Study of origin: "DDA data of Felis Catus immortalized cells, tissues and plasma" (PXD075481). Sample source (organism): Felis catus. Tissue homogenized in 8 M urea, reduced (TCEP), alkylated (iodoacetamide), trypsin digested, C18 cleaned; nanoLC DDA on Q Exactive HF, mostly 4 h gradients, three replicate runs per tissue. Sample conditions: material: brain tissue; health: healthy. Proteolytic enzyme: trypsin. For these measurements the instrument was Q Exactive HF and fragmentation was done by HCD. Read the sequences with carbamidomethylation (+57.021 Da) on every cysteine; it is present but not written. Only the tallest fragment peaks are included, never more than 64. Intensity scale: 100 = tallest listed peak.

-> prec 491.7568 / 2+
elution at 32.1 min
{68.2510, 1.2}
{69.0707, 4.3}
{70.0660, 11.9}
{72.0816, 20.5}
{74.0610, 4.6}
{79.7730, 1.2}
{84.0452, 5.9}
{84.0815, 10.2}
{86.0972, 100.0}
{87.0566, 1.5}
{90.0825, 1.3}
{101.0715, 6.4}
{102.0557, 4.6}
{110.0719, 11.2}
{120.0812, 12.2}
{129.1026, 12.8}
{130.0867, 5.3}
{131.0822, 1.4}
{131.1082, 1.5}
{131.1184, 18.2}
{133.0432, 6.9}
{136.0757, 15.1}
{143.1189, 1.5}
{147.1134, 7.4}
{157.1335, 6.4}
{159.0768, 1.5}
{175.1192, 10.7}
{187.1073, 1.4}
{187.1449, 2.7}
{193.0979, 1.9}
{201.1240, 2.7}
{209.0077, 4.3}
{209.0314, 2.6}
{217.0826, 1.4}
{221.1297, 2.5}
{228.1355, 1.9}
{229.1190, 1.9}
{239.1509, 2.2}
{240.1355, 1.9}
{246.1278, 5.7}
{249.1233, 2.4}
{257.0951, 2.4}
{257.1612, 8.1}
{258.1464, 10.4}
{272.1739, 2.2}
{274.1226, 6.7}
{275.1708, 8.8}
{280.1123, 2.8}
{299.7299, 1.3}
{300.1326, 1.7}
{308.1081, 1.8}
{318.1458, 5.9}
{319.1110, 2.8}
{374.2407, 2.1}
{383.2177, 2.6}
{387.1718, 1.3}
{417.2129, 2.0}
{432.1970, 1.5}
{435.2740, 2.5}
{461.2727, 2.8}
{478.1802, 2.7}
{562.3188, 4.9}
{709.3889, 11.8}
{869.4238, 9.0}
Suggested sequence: ICFTSVQK
Conf.: very strong, 99%
Modified residues: only the fixed ones
Monoisotopic mass: 981.4954 Da
Precursor error: +3.8 ppm
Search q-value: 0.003
From protein: Phosphoglycerate mutase (PGAM1, A0ABI7Y6N8)
Organism: Felis catus
Specificity: one end was not made by the enzyme
Peaks accounted for: 72.0816 -> Imm-V | 74.0610 -> Imm-T | 84.0452 -> Imm-Q-NH3 | 84.0815 -> Imm-K-NH3 | 86.0972 -> Imm-L/I | 101.0715 -> Imm-Q | 120.0812 -> Imm-F | 129.1026 -> y1-H2O | 130.0867 -> y1-NH3 | 133.0432 -> Imm-C(cam) | 147.1134 -> y1 | 187.1073 -> int SV | 221.1297 -> int FT-CO | 228.1355 -> int VQ | 246.1278 -> a2 | 249.1233 -> int FT | 257.1612 -> y2-H2O | 258.1464 -> y2-NH3 | 274.1226 -> b2 | 275.1708 -> y2 | 280.1123 -> int CF-CO | 308.1081 -> int CF | 374.2407 -> y3 | 461.2727 -> y4 | 562.3188 -> y5 | 709.3889 -> y6 | 869.4238 -> y7